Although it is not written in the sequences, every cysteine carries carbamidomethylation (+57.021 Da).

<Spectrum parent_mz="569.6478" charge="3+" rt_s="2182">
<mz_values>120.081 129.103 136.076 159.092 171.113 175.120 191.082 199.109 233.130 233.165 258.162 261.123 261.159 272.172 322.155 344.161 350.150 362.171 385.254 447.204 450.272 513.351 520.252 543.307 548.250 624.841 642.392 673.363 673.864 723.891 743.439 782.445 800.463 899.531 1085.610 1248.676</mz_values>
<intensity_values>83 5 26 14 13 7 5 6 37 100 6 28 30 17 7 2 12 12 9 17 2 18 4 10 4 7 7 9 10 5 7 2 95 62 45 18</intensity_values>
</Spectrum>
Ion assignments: 175.120 y1, 272.172 y2, 385.254 y3, 513.351 y4, 642.392 y5, 743.439 y6, 800.463 y7, 899.531 y8, 450.272 y8++, 1085.610 y9, 543.307 y9++, 1248.676 y10, 624.841 y10++, 673.363 y11++, 723.891 y12++, 261.159 b2, 782.445 y7-H2O, 233.165 a2, 171.113 int TP-CO, 199.109 int TP, 233.130 int PY-CO, 261.123 int PY, 322.155 int YW-CO, 344.161 int TPY-H2O, 350.150 int YW, 362.171 int TPY, 447.204 int PYW, 548.250 int TPYW, 120.081 Imm-F, 136.076 Imm-Y, 159.092 Imm-W, 673.864 y11++ isotope
What it could be:
* FITPYWVGTEKLPR (very strong)
Modifications: none; Monoisotopic mass: 1705.9192 Da; Precursor error: +1.4 ppm; Matched intensity: 97%; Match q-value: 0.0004; Observed mass: 1705.922 Da; Order not shown by the fragments: F1-I2

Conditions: Peptides were produced with trypsin as the protease. Instrument used: Q Exactive.